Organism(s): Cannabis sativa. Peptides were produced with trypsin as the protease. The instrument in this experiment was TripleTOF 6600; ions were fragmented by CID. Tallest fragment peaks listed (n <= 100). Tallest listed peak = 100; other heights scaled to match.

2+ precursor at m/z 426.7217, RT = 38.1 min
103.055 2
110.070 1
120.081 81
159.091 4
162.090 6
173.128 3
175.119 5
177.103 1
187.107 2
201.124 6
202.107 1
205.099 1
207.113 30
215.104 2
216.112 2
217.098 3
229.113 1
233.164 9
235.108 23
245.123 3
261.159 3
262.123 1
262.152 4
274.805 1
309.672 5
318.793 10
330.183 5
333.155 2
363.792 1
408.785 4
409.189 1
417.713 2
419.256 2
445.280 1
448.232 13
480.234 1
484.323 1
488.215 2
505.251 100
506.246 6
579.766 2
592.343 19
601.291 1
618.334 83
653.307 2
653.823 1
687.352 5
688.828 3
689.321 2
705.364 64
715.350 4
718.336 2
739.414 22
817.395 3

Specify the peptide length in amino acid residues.
7 residues in total.

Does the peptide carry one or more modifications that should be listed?
Nope.

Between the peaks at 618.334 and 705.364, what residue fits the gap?
The two peaks differ by 87.030; this matches serine (S), residue mass 87.032.

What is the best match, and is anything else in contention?
- FSIGWSR [99%]

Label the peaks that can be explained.
120.08 -> F immonium, 159.09 -> W immonium, 173.13 -> internal-SI-CO, 175.12 -> y1, 201.12 -> internal-SI, 207.11 -> a2, 217.10 -> b2-H2O, 235.11 -> b2, 245.12 -> y2-NH3, 262.15 -> y2, 309.67 -> y5^2, 330.18 -> b3-H2O, 417.71 -> precursor-H2O^2, 448.23 -> y3, 505.25 -> y4, 618.33 -> y5, 687.35 -> y6-H2O, 705.36 -> y6